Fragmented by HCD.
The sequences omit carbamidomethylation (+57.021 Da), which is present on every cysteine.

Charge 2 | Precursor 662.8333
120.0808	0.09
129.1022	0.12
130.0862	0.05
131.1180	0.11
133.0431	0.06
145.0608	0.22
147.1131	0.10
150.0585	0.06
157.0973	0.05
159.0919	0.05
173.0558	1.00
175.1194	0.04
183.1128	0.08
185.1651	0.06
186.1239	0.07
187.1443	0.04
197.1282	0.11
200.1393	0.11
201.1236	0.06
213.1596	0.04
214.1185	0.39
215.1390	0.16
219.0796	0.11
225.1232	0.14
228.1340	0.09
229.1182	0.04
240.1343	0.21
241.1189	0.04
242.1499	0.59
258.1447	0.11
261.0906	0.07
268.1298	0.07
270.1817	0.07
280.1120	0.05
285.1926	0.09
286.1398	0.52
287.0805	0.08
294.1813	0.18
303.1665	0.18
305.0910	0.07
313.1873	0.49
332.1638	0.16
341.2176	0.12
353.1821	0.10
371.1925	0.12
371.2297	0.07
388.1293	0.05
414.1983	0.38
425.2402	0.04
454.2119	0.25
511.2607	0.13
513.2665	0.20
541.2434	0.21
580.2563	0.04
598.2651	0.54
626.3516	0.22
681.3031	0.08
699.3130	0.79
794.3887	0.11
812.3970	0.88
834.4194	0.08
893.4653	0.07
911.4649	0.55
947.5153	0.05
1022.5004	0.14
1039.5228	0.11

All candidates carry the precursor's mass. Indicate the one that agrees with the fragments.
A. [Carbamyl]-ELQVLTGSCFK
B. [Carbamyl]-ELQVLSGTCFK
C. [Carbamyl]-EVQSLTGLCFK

[Carbamyl]-ELQVLTGSCFK, option A.

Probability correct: 99%
Interpreted peaks: 173.0558 [b1], 812.3970 [y7], 699.3130 [y6], 242.1499 [int LQ], 911.4649 [y8], 598.2651 [y5], 286.1398 [b2], 414.1983 [b3], 454.2119 [y3], 145.0608 [a1], 626.3516 [b5], 541.2434 [y4], 513.2665 [b4], 294.1813 [y2], 215.1390 [int LT], 1022.5004 [y9-NH3], 511.2607 [y9-H2O^2], 129.1022 [y1-H2O], 341.2176 [int LQV], 794.3887 [y7-H2O], 200.1393 [int QV-CO], 258.1447 [a2], 1039.5228 [y9], 197.1282 [int LT-H2O], 147.1131 [y1], 228.1340 [int QV], 120.0808 [imm F], 681.3031 [y6-H2O], 287.0805 [int GSC-H2O], 305.0910 [int GSC], 268.1298 [b2-H2O], 371.2297 [int VLTG], 133.0431 [imm C(cam)], 185.1651 [int VL-CO], 130.0862 [y1-NH3], 580.2563 [y5-H2O], 187.1443 [int LT-CO], 213.1596 [int VL]